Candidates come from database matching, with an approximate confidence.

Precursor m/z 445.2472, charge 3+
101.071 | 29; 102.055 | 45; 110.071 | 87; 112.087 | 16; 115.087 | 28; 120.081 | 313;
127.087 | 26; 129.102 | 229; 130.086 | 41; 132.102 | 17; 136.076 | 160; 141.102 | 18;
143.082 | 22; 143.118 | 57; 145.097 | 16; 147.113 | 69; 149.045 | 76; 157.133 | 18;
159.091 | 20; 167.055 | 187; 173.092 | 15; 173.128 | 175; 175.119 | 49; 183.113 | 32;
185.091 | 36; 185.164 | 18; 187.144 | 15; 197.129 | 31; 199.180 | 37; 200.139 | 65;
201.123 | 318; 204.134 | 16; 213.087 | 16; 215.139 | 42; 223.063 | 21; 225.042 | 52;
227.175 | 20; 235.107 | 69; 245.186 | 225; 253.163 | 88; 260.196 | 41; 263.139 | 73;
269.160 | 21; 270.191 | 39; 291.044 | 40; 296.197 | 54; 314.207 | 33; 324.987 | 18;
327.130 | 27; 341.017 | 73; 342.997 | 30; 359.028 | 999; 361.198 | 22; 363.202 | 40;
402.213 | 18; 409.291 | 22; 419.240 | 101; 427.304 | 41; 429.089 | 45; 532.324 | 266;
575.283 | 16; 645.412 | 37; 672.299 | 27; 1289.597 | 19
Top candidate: AKYPDNLLRPF
Estimated confidence: firm
Other contenders: n/a
Mods: none; Molecular formula: C63H96N16O16; Calculated monoisotopic mass: 1332.7190 Da; Explained intensity: 24%; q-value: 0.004; Stretches of unproven order: A1-K2, P4-D5, P10-F11
Interpreted peaks: 112.087 [R-NH3 immonium]; 120.081 [F immonium]; 136.076 [Y immonium]; 183.113 [b2-NH3]; 200.139 [b2]; 263.139 [y2]; 327.130 [int PDN]; 363.202 [b3]; 402.213 [y3-NH3]; 419.240 [y3]; 532.324 [y4]; 575.283 [b5]; 645.412 [y5]; 672.299 [b6-NH3]

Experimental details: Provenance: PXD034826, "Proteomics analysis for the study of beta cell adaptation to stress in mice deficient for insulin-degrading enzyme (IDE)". The sample analysed here came from Mus musculus. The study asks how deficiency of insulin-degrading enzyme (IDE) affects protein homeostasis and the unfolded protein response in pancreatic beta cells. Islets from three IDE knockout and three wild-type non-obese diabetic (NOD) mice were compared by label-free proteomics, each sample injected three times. Conditions of this sample: strain: NOD; material: pancreatic islets. Proteolysis was carried out with trypsin. For these measurements the instrument was timsTOF. These are deconvoluted peaks, so an ion of higher charge, the precursor included, can appear at its 1+ m/z.